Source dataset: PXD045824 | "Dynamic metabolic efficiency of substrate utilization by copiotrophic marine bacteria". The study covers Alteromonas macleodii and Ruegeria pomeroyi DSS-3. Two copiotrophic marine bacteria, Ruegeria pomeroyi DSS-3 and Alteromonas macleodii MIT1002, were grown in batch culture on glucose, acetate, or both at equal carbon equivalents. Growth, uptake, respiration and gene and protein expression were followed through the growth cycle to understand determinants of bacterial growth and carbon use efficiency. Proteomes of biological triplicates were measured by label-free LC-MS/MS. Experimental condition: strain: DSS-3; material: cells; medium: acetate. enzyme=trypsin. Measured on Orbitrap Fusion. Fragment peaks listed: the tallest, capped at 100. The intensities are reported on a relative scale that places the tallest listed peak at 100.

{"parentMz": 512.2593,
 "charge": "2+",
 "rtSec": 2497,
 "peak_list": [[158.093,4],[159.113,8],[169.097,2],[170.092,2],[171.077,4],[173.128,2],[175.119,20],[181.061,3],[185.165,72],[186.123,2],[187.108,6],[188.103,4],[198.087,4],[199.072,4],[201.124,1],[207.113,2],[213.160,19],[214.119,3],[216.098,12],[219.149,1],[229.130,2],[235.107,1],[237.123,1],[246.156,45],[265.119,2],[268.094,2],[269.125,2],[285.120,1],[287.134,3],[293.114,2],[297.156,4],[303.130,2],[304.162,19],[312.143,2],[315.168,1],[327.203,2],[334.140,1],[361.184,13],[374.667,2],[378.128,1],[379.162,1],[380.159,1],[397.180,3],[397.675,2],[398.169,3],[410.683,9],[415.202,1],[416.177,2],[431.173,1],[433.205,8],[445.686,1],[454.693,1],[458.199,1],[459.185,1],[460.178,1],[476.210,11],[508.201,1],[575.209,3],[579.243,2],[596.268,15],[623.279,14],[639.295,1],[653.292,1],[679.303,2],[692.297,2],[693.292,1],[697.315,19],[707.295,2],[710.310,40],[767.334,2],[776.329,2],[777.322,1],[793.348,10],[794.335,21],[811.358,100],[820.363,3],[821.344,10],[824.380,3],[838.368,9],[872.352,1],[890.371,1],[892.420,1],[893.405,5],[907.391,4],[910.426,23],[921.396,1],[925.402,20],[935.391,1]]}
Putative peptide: IVNTYEER (99%)
Molecular formula: C44H70N12O16
Theoretical neutral mass: 1022.5033 Da
Backbone bonds with an ion: 7 of 7
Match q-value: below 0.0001
Protein match: DUF1523 domain-containing protein (SPO3320, Q5LN92)
Location: 32-39
Species: Ruegeria pomeroyi
Measured neutral mass: 1022.504 Da
Peak identities: 811.358 y6, 185.165 a2, 910.426 y7, 794.335 y6-NH3, 175.119 y1, 213.160 b2, 697.315 y5, 304.162 y2, 596.268 y4, 216.098 int. NT, 793.348 y6-H2O, 433.205 y3, 893.405 y7-NH3, 158.093 y1-NH3, 198.087 int. NT-H2O, 188.103 int. NT-CO, 397.180 y6-H2O^2+, 214.119 int. VN, 287.134 y2-NH3, 327.203 b3, 293.114 int. YE, 579.243 y4-NH3, 679.303 y5-H2O, 416.177 y3-NH3, 265.119 int. TY, 186.123 int. VN-CO, 892.420 y7-H2O, 379.162 int. NTY, 237.123 int. TY-CO, 508.201 int. NTYE
Likely interfering peptide: VSQSFDDAR (2+), giving 187.108 b2, 246.156 y2, 315.168 b3, 361.184 y3, 476.210 y4, 623.279 y5, 710.310 y6, 838.368 y7, 925.402 y8